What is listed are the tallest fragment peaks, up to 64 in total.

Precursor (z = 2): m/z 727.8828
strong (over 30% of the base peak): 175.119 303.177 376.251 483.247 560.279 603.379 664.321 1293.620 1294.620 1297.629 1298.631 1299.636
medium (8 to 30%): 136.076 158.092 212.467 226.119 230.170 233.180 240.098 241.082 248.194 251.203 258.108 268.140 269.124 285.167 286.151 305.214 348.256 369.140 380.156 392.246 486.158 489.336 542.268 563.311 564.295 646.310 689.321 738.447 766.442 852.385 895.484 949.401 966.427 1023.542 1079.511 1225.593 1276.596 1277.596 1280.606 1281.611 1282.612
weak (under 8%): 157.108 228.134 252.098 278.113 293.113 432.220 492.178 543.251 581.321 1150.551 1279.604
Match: (+304.21)-ALNYEQEQR
Confidence: very strong
Elemental formula: C56[13C]7H100N16[15N]2O21
Monoisotopic mass: 1453.7486 Da
Precursor error: +1.7 ppm
Explained intensity: 49%
Backbone bonds with an ion: 8 of 8
Protein: Oxysterol-binding protein (Osbp2, D3ZHG4)
Organism: Rattus norvegicus
Precursor neutral mass: 1453.751 Da
Matched peaks: 303.177: y2+, 376.251: b1+, 560.279: y4+, 603.379: b3+, 175.119: y1+, 489.336: b2+, 305.214: cleaved tag, 286.151: y2-NH3+, 895.484: b5+, 766.442: b4+, 348.256: a1+, 158.092: y1-NH3+, 136.076: imm. Y, 240.098: internal-EQ-H2O, 949.401: y7-NH3+, 258.108: internal-EQ, 852.385: y6+, 1079.511: y8+, 738.447: a4+, 966.427: y7+, 285.167: y2-H2O+, 542.268: y4-H2O+, 689.321: y5+, 1023.542: b6+, 432.220: y3+, 543.251: y4-NH3+, 157.108: y1-H2O+, 293.113: internal-YE, 228.134: internal-LN, 278.113: internal-NY

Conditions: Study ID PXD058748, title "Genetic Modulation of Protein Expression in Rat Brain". Sample organism: Rattus norvegicus. Conditions of this sample: material: whole brain. Proteolysis: trypsin. Peptides were fragmented with HCD and the spectra were recorded on Orbitrap Fusion.